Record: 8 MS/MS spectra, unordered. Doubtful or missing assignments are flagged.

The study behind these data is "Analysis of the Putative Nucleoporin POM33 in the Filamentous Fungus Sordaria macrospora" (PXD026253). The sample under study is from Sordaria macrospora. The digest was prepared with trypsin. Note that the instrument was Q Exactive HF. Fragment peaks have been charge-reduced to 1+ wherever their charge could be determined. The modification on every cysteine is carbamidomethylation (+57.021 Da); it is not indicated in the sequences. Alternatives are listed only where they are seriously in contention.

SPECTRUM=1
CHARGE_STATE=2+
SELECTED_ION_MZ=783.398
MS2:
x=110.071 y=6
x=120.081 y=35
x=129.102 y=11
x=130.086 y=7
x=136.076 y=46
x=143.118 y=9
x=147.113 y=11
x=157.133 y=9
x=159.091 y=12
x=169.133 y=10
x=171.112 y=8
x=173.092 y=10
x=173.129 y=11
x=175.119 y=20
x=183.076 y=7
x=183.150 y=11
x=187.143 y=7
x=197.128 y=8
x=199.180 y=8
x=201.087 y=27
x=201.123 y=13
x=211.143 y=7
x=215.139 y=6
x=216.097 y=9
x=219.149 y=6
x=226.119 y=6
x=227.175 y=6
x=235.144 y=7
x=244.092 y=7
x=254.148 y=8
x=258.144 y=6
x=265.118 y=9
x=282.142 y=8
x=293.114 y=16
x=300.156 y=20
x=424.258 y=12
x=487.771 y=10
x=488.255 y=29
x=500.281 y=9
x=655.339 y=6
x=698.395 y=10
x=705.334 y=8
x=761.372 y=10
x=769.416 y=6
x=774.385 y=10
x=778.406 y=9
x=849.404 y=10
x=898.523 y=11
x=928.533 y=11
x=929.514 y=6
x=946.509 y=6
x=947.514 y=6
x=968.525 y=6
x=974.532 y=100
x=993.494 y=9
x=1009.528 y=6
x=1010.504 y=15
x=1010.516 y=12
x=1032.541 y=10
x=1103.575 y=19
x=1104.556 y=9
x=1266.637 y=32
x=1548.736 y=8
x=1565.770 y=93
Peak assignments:
ion	m/z
y8	974.53
imm. Y	136.08
imm. F	120.08
y10	1266.64
b2	201.09
y1	175.12
b3	300.16
y9	1103.58
int YE	293.11
y8++	487.77
int PV-CO	169.13
a2	173.09
parent-H2O++	774.39
int AV-CO	143.12
int YE-CO	265.12
y6	778.41
int PV	197.13
int AV	171.11
b3-H2O	282.14
b2-H2O	183.08
Top candidate: EAVYEPVFS[Formyl]IVER, 85%; or something else, 15%
Molecular formula: C72H108N16O23
Monoisotopic mass: 1564.7773 Da
Matched intensity: 46%
Observed mass: 1564.781 Da

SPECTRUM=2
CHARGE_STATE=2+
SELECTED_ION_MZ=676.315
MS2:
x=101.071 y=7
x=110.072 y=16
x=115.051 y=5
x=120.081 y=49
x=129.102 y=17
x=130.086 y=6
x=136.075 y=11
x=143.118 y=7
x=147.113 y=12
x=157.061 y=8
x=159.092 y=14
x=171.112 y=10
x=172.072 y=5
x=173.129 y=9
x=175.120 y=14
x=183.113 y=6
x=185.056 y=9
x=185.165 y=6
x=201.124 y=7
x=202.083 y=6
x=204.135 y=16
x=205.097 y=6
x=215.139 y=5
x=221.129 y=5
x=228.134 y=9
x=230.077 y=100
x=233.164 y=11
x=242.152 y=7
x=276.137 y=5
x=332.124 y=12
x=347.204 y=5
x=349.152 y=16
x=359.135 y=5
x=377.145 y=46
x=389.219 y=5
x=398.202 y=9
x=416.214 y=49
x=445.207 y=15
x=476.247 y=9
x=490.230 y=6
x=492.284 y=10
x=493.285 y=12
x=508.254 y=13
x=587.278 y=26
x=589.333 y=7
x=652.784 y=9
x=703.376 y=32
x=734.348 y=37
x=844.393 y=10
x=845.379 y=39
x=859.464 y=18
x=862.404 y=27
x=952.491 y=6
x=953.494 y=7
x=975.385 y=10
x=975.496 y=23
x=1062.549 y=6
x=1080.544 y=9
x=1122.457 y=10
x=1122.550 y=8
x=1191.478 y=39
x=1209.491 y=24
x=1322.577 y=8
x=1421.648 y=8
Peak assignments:
ion	m/z
b2	230.08
y4	416.21
imm. F	120.08
b3	377.15
y8-NH3	845.38
y7	734.35
y8	862.40
y6	587.28
y9	975.50
y1-H2O	129.10
a3	349.15
y2	204.14
y1	147.11
y8-H2O	844.39
y4-H2O	398.20
y10	1122.55
int IQ	242.15
imm. Q	101.07
y1-NH3	130.09
b4	490.23
a2	202.08
int FG	205.10
b3-H2O	359.14
int FIQ	389.22
int GN	172.07
Top candidate: NN[Deamidated]FIQFGNPDGK, 60%; or N[Deamidated]NFIQFGNPDGK, 40%
Observed mass: 1350.615 Da

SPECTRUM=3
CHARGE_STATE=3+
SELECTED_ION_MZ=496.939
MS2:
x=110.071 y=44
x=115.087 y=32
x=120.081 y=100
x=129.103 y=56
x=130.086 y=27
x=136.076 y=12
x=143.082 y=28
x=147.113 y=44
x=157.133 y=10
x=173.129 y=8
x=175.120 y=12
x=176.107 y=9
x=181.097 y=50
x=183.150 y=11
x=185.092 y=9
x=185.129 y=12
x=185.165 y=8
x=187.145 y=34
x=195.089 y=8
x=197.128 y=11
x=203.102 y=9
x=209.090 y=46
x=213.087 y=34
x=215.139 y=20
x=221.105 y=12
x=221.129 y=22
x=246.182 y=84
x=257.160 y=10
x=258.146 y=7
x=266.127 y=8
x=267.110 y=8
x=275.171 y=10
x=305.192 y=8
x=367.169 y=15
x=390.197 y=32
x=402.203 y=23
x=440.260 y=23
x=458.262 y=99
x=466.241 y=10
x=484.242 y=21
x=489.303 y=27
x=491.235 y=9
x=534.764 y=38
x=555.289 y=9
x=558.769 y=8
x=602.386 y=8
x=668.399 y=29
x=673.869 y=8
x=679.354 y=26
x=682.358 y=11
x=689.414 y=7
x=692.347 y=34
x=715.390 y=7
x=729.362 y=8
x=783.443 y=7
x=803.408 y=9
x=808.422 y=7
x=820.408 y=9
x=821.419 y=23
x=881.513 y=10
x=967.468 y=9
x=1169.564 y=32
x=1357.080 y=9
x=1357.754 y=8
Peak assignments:
ion	m/z
y4	458.26
y2	246.18
y1-H2O	129.10
y1	147.11
imm. H	110.07
a2	115.09
y6	668.40
b2	143.08
y1-NH3	130.09
y8	881.51
b6-H2O	491.24
int AGH	266.13
Top candidate: AATAGHVVNPLPDVK, 90%
Molecular formula: C66H109N19O20
Monoisotopic mass: 1487.8096 Da
Matched intensity: 34%
Observed mass: 1487.795 Da

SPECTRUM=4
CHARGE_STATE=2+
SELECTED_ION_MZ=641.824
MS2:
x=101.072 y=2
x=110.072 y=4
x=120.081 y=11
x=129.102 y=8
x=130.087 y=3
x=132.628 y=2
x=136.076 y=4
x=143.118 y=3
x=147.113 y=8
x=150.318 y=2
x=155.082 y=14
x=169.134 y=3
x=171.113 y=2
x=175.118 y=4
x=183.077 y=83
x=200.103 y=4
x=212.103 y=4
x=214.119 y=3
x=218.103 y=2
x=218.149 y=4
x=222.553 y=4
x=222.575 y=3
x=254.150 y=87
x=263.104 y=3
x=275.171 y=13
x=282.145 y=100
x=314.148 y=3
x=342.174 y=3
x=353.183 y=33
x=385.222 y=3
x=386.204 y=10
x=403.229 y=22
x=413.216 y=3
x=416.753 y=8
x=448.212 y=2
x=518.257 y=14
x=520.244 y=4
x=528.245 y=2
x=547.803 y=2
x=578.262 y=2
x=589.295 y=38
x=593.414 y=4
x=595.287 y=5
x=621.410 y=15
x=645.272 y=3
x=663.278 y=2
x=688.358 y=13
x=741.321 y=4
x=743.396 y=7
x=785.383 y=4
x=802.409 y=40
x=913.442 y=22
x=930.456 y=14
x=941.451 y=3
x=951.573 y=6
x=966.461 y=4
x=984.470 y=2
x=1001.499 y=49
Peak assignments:
ion	m/z
b3	282.15
a3	254.15
b2	183.08
y10	1001.50
y8	802.41
y6	589.30
b4	353.18
y4	403.23
y9-NH3	913.44
a2	155.08
y9	930.46
y5	518.26
y3	275.17
y7	688.36
y4-NH3	386.20
y1	147.11
y1-H2O	129.10
b6	595.29
y2	218.15
int AQ	200.10
y8-NH3	785.38
int VAQN	413.22
int AQN	314.15
y4-H2O	385.22
y1-NH3	130.09
int VA-CO	143.12
int NV	214.12
int VA	171.11
y10-NH3	984.47
imm. Q	101.07
b6-NH3	578.26
Top candidate: [Formyl]-GPVAQNVADQGAK, 90%
Molecular formula: C53H87N17O20
Monoisotopic mass: 1281.6313 Da
Matched intensity: 84%
Observed mass: 1281.633 Da

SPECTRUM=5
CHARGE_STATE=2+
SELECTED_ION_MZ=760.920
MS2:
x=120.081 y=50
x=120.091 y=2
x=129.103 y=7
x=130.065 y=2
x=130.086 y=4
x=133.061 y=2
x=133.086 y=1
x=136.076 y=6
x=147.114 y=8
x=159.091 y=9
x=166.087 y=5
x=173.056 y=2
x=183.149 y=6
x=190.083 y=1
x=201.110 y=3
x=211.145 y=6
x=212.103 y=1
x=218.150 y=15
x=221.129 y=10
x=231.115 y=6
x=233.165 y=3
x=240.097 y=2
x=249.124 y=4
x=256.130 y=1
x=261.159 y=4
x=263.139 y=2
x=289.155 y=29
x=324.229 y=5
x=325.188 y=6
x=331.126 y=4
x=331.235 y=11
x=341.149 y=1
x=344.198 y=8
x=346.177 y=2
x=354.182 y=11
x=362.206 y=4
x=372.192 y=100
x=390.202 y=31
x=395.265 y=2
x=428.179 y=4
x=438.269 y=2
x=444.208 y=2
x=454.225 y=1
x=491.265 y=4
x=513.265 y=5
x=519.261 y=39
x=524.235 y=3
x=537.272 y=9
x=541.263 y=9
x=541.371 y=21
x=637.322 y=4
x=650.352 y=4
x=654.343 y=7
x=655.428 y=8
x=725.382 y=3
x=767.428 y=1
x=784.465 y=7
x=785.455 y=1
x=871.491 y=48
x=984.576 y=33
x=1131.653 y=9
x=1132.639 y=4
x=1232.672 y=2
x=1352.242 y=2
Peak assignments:
ion	m/z
b3-H2O	372.19
imm. F	120.08
y8	871.49
b4-H2O	519.26
y9	984.58
b3	390.20
b2	289.16
y5	541.37
y2	218.15
y3	331.24
int FT-CO	221.13
b4	537.27
y10	1131.65
y1	147.11
y7	784.47
y1-H2O	129.10
int PI-CO	183.15
int PI	211.15
int FT-H2O	231.12
int NPI	325.19
int PII	324.23
a3	362.21
int SEN	331.13
b5	650.35
a2	261.16
y1-NH3	130.09
int FT	249.12
int SENP	428.18
int NPII	438.27
int ISEN	444.21
int PIIA	395.27
int NP	212.10
y7-NH3	767.43
int ENP	341.15
Top candidate: [Formyl]-LFTFISENPIIAK, 90%
Molecular formula: C73H113N15O20
Monoisotopic mass: 1519.8286 Da
Matched intensity: 81%
Observed mass: 1519.825 Da

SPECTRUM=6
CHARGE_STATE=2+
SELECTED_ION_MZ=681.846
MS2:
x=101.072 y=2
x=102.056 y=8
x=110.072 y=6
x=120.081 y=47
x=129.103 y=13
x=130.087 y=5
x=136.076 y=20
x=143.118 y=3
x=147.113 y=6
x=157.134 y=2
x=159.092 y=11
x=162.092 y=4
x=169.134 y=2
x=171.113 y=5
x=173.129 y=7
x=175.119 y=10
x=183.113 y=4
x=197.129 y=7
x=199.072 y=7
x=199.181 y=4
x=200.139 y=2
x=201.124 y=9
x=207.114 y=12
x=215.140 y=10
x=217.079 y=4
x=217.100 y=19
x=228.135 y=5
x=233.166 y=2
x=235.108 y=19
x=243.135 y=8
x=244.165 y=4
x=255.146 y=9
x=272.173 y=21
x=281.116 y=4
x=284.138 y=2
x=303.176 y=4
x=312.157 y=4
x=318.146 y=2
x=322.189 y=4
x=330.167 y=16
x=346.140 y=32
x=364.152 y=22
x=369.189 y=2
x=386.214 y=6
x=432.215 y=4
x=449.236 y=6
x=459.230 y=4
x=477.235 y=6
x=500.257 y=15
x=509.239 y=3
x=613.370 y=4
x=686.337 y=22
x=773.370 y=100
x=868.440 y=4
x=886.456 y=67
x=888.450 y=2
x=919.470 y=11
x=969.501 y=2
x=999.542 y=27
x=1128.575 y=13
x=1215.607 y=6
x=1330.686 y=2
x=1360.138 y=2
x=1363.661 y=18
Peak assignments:
ion	m/z
y6	773.37
y7	886.46
imm. F	120.08
b3-H2O	346.14
y8	999.54
y5	686.34
b3	364.15
y2	272.17
b2	235.11
b2-H2O	217.10
int SEL	330.17
y4	500.26
y9	1128.58
a2	207.11
imm. W	159.09
int EL-CO	215.14
y1	175.12
int LS	201.12
y2-NH3	255.15
int EL	243.14
imm. E	102.06
int LS-CO	173.13
b4	477.24
y3	386.21
y10	1215.61
int LS-H2O	183.11
int SEL-H2O	312.16
y7-H2O	868.44
b4-H2O	459.23
y3-NH3	369.19
Top candidate: FSELLSWNNPR, 99%
Molecular formula: C62H91N17O18
Monoisotopic mass: 1361.6728 Da
Matched intensity: 75%
Observed mass: 1361.677 Da

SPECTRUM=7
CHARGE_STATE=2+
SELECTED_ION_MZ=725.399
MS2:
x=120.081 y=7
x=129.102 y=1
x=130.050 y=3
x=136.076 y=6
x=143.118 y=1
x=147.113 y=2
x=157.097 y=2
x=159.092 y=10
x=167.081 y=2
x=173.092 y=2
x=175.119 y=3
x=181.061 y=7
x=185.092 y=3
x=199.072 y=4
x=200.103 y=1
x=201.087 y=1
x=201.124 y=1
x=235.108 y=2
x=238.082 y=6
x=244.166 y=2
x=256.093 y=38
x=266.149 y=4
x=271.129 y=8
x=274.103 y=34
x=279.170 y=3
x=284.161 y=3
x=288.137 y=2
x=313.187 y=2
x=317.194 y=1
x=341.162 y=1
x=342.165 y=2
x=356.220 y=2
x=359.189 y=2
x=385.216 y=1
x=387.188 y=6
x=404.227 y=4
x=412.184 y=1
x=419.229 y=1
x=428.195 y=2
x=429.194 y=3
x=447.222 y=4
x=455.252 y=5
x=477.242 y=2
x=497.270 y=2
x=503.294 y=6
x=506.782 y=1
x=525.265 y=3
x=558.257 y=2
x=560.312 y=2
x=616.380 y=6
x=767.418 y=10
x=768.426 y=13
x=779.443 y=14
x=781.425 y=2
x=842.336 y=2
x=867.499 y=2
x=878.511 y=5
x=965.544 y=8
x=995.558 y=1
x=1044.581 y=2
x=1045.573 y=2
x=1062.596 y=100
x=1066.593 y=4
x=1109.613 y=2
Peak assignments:
ion	m/z
b7	779.44
y7	768.43
b2	271.13
b4	455.25
y10	1066.59
a1	130.05
y8	867.50
a3	356.22
y1	147.11
y2	244.17
y9	995.56
y1-H2O	129.10
Top candidate: [Formyl]-ELLAQVPAENLPK, 40%; or something else, 60%
Observed mass: 1448.783 Da

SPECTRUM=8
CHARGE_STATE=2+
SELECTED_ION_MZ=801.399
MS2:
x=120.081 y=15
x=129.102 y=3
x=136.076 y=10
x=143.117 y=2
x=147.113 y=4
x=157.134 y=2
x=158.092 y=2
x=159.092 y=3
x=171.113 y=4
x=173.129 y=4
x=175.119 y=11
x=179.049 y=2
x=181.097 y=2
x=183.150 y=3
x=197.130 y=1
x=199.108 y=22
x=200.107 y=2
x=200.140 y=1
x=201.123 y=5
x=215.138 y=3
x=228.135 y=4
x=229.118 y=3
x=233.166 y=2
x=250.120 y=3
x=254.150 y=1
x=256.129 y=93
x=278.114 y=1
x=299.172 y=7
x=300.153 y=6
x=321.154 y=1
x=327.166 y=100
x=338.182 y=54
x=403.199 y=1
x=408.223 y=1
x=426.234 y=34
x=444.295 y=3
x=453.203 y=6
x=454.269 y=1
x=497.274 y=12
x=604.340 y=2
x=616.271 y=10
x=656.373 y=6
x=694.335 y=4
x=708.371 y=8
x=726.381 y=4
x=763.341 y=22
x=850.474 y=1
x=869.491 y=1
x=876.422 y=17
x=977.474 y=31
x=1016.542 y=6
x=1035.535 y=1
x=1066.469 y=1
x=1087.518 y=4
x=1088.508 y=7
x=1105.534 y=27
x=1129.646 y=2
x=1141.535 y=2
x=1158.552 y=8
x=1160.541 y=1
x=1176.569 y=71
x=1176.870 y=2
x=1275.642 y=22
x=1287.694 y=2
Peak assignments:
ion	m/z
b4	327.17
b3	256.13
y9	1176.57
y2	338.18
b5	426.23
y7	977.47
y8	1105.53
y10	1275.64
b2	199.11
y5	763.34
y6	876.42
imm. F	120.08
b6	497.27
y1	175.12
imm. Y	136.08
y4	616.27
b8-H2O	708.37
y9-H2O	1158.55
a4	299.17
y8-NH3	1088.51
a3	228.14
y8-H2O	1087.52
a2	171.11
b8	726.38
int TL	215.14
y1-NH3	158.09
b2-H2O	181.10
y2-NH3	321.15
b5-H2O	408.22
int TL-H2O	197.13
Top candidate: [Formyl]-VAGAVAQTLFYDYR, 90%
Molecular formula: C74H108N18O22
Monoisotopic mass: 1600.7886 Da
Matched intensity: 87%
Observed mass: 1600.783 Da